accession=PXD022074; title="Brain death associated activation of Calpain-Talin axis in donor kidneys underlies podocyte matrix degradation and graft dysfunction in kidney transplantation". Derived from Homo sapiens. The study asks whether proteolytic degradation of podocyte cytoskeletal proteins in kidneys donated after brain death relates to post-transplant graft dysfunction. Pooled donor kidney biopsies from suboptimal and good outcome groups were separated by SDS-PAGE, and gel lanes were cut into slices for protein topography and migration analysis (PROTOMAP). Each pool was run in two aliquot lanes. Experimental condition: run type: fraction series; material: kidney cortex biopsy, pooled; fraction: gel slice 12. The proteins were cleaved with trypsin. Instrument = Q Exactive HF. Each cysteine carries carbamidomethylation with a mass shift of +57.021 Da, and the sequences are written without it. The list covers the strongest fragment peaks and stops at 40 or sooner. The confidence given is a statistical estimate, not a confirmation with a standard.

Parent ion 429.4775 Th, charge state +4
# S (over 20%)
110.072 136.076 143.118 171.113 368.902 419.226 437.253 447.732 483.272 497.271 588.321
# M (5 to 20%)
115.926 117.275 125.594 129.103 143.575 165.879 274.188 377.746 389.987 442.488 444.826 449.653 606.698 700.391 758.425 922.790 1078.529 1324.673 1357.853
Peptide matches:
* IRIDAMHGVMGPYVR (90%)
Elemental formula: C75H123N23O19S2; Monoisotopic mass: 1713.8807 Da; Explained intensity: 43%; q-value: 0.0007; Protein match: Phosphoglucomutase-like protein 5 (PGM5, Q15124); Species: Homo sapiens; Order not shown by the fragments: I1-M6, M10-P12, V14-R15
Peak assignments: imm(H) at 110.07; imm(Y) at 136.08; y(2) at 274.19; b(7)^2 at 419.23; y(3) at 437.25; b(8)^2 at 447.73; b(9)^2 at 497.27; b(6) at 700.39